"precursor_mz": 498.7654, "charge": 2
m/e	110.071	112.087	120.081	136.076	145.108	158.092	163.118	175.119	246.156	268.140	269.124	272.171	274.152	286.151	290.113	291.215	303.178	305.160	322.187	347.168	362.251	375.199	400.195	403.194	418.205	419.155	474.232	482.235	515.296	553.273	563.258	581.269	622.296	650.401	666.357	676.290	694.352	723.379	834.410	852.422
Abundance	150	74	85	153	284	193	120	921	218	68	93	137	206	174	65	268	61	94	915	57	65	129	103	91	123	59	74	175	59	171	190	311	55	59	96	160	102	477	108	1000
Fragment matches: 175.119 = y1 +R, 303.178 = y2 +Q, 666.357 = y5 +SYI, 723.379 = y6 +G, 274.152 = b1 +[iTRAQ4plex]-E, 418.205 = b3 +GS, 581.269 = b4 +Y, 694.352 = b5 +I, 158.092 = y1-NH3, 286.151 = y2-NH3, 400.195 = b3-H2O, 563.258 = b4-H2O, 246.156 = a1, 553.273 = a4, 112.087 = Imm-R-NH3, 136.076 = Imm-Y, 145.108 = intact tag
Match: [iTRAQ4plex]-EGSYIQR
Confidence in the match: 0.99
Mods: an iTRAQ 4-plex tag on the N-terminus | Formula: C40[13C]3H69N12[15N]O14 | Calculated monoisotopic mass: 995.5158 Da | Precursor error: +0.5 ppm | Matched intensity: 49% | Bonds covered: 6 of 6 | Protein match: General vesicular transport factor p115 (Uso1, Q9Z1Z0) | Taxon: Mus musculus | Order not fixed by the main ion series: none

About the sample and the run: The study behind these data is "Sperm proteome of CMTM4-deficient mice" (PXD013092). This one is from Mus musculus. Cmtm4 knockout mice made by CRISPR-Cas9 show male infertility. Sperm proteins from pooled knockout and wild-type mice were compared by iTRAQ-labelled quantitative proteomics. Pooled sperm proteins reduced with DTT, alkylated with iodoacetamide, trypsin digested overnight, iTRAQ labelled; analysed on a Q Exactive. The sample: material: sperm; itraq mix: Cmtm4 knockout and wild type. Proteins were digested with trypsin. The data come from Q Exactive.